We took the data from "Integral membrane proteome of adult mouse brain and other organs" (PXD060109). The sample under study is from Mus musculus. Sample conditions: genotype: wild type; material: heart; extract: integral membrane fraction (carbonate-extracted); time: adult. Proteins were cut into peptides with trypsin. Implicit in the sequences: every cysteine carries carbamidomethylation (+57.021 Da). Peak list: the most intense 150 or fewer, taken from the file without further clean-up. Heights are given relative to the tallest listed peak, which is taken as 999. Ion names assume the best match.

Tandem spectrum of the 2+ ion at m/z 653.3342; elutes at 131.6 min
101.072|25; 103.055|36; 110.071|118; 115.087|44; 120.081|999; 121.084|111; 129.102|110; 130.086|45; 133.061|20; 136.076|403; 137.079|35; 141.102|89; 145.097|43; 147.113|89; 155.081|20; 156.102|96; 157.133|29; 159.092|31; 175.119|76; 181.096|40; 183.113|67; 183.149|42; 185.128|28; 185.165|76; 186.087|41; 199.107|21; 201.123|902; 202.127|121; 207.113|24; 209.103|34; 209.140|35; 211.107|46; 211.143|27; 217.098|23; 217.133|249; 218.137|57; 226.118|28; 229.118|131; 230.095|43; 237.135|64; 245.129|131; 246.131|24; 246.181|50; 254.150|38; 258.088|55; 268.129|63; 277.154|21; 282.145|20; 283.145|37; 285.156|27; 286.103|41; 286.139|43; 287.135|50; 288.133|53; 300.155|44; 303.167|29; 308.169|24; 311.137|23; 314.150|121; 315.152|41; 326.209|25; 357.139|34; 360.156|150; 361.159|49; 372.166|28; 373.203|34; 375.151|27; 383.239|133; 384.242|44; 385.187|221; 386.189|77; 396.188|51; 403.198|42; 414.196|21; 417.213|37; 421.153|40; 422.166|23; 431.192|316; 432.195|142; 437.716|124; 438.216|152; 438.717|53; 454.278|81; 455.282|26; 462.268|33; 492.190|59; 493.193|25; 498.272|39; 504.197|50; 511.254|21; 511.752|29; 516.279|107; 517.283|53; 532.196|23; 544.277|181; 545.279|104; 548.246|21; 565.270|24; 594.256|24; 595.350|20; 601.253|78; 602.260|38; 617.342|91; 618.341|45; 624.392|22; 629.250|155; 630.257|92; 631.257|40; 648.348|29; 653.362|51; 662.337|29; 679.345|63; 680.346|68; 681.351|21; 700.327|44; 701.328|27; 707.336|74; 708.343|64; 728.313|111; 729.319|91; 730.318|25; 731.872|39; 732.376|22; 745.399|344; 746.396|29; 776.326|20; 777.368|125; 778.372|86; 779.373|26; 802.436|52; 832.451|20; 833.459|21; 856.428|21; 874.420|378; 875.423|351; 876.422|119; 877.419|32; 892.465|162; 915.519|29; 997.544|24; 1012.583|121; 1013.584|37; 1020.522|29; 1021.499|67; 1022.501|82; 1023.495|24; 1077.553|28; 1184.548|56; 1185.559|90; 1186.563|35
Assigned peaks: y_1 175.119, y_4 462.268, y_5 648.348, y_6 745.399, y_6 2+ 373.203, y_7 892.465, y_8 1020.522, y_9 1077.553, b_2 229.118, b_3 286.139, b_4 414.196, y_7-NH3 2+ 438.216, b_2-H2O 211.107, b_3-H2O 268.129, b_4-H2O 396.188, a_2 201.123, internal TGQ 287.135, Q immonium 101.072, F immonium 120.081, W immonium 159.092, F immonium isotope 121.084, a_2 isotope 202.127, y_7-NH3 2+ isotope 438.717, y_6 isotope 746.396
Proposed peptide: (fo)-VTGQFPWSSLR (prob. 0.55); or VT(fo)GQFPWSSLR (prob. 0.30)
Too few site-determining ions to place the modification firmly.
Protein match: Sorting and assembly machinery component 50 homolog (Samm50, Q8BGH2)